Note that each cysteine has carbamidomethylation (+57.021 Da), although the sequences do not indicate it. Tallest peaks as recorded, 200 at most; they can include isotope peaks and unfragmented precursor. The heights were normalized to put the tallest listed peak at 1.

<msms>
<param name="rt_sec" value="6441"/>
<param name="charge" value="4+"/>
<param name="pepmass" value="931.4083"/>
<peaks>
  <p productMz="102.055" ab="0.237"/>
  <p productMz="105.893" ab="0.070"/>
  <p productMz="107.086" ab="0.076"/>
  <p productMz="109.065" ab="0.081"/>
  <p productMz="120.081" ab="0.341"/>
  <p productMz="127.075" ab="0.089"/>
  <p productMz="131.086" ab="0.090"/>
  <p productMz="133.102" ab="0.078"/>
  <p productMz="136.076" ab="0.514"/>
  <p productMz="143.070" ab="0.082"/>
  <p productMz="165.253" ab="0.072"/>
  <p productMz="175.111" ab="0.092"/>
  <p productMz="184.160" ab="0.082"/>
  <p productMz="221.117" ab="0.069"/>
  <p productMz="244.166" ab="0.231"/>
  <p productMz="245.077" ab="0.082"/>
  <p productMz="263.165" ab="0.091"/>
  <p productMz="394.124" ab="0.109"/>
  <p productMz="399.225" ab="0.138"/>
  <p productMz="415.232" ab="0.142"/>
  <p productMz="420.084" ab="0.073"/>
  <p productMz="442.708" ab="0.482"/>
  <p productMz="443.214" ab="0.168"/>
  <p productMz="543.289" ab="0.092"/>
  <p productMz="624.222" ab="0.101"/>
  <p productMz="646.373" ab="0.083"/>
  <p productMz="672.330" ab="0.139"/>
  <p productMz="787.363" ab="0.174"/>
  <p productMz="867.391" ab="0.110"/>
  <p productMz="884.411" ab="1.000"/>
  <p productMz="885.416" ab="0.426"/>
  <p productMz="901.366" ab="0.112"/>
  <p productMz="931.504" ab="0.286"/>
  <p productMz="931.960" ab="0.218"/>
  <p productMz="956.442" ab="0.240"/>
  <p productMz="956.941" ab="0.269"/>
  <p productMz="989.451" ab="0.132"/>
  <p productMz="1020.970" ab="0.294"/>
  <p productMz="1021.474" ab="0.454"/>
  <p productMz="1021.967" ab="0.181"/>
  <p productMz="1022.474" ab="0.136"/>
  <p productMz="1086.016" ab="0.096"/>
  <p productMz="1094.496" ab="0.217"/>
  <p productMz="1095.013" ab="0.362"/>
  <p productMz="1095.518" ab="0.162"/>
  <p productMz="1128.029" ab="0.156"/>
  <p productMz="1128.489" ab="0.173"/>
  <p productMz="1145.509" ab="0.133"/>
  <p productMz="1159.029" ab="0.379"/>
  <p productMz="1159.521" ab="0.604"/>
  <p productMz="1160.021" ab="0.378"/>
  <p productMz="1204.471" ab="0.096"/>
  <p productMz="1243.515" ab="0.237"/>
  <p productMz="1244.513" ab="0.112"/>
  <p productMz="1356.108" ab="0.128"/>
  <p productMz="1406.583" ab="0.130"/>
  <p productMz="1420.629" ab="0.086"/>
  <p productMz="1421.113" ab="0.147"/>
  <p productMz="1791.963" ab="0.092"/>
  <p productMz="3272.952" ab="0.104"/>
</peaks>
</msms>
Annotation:
- 244.166: y2 +PK
- 415.232: y4 +GN
- 543.289: y5 +Q
- 672.330: y6 +E
- 787.363: y7 +D
- 884.411: y8 +P
- 442.708: y8 2+
- 1128.489: y10 +DE
- 1243.515: y11 +D
- 1406.583: y12 +Y
- 399.225: b4
- 956.442: b17 2+
- 1020.970: b18 2+ +E
- 1094.496: b19 2+ +F
- 1159.029: b20 2+ +E
- 867.391: y8-NH3
- 102.055: a1
- 245.077: internal DE
- 394.124: internal YDD
- 120.081: imm(F)
- 136.076: imm(Y)
- 443.214: y8 2+ isotope
- 885.416: y8 isotope
- 956.941: b17 2+ isotope
- 1021.474: b18 2+ isotope
- 1021.967: b18 2+ 2nd isotope
- 1022.474: b18 2+ 3rd isotope
- 1159.521: b20 2+ isotope
- 1160.021: b20 2+ 2nd isotope
- 1244.513: y11 isotope
Proposed peptide: (+27.99)-TLVGVSHTNEEVRNM(+15.99)AEEFEYDDEPDEQGNPK
Match confidence: speculative
Close rivals: none close
Observed mass: 3721.604 Da

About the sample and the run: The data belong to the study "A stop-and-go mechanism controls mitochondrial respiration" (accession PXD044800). The sample derives from Saccharomyces cerevisiae. Sample details: material: mitochondria. Peptides were produced with trypsin as the protease. The instrument used was Orbitrap Exploris 480.